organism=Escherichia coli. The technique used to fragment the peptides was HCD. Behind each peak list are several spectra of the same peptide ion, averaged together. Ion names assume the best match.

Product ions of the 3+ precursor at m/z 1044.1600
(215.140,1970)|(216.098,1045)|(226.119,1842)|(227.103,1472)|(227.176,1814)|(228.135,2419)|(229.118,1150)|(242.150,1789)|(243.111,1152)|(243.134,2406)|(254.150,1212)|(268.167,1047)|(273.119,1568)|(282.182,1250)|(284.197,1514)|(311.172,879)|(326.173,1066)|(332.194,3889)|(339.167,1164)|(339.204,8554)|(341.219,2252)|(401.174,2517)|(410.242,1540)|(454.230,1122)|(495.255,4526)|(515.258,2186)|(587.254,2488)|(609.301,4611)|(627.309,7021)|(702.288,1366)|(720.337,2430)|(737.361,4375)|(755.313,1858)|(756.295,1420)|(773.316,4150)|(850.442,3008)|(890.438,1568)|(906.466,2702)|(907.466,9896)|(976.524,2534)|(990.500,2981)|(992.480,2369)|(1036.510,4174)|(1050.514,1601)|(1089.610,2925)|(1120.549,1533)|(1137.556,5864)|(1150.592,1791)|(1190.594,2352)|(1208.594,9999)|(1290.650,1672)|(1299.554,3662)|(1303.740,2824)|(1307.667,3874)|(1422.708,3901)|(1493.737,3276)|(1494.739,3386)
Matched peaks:
y3: 332.194
y4: 495.255
y5: 609.301
y6: 737.361
y7: 850.442
y8: 907.466
y8²⁺: 454.230
y9: 1036.510
y10: 1137.556
y11: 1208.594
y12: 1307.667
y13: 1493.737
b3: 273.119
b4: 401.174
b5: 587.254
b6: 702.288
b7: 773.316
b12: 1299.554
y6-NH3: 720.337
y8-NH3: 890.438
y10-NH3: 1120.549
y11-H2O: 1190.594
y12-NH3: 1290.650
b7-H2O: 755.313
b7-NH3: 756.295
internal-LQ: 242.150
internal-QN: 243.111
internal-APL: 282.182
internal-PLQ: 339.204
internal-APLQ: 410.242
y13 iso1: 1494.739
Best hit: SGQQWDAPN(deam)GWAPLQWVATEGLQNYGQK
Certainty: 99%
Molecular formula: C141H200N38O44
Explained intensity: 65%
Protein: Periplasmic trehalase (treA, P13482)
Stretches of unproven order: S1-Q3, P8-A12, P13-Q15, G26-K28